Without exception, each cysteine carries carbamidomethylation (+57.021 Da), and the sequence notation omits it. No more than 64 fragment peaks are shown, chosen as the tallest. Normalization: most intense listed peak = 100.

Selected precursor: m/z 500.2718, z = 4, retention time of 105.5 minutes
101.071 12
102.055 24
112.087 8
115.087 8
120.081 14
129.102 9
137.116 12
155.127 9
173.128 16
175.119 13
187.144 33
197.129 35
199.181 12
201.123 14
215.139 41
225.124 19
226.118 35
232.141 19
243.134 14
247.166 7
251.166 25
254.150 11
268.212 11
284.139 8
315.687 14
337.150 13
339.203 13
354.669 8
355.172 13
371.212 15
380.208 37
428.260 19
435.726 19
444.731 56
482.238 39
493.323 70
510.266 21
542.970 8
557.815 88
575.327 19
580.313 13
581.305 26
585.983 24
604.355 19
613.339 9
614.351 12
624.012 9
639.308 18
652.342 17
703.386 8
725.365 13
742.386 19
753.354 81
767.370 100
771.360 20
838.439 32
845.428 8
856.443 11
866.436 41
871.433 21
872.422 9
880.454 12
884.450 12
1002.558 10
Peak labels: 175.119 y1, 232.141 y2, 251.166 y4 2+, 315.687 y5 2+, 380.208 y6 2+, 444.731 y7 2+, 557.815 y9 2+, 614.351 y10 2+, 542.970 y13 3+, 585.983 y14 3+, 243.134 b2, 771.360 b6, 884.450 b7, 371.212 y3-NH3, 613.339 y5-NH3, 742.386 y6-NH3, 871.433 y7-NH3, 435.726 y7-H2O 2+, 225.124 b2-H2O, 510.266 b4-H2O, 639.308 b5-H2O, 753.354 b6-H2O, 866.436 b7-H2O, 102.055 a1, 215.139 a2, 112.087 R-NH3 immonium
Peptide call: ELERENLLLEEELRGR
Reliability: confident
Elemental formula: C84H144N26O30; Calculated mass: 1997.0542 Da; Explained intensity: 48%; Protein's organism: Homo sapiens; Measured neutral mass: 1997.058 Da; Order not fixed by the main ion series: E1-L2, R4-N6, L13-R14

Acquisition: The sample material stems from Homo sapiens. Proteins were cut into peptides with trypsin. Fragmentation = HCD.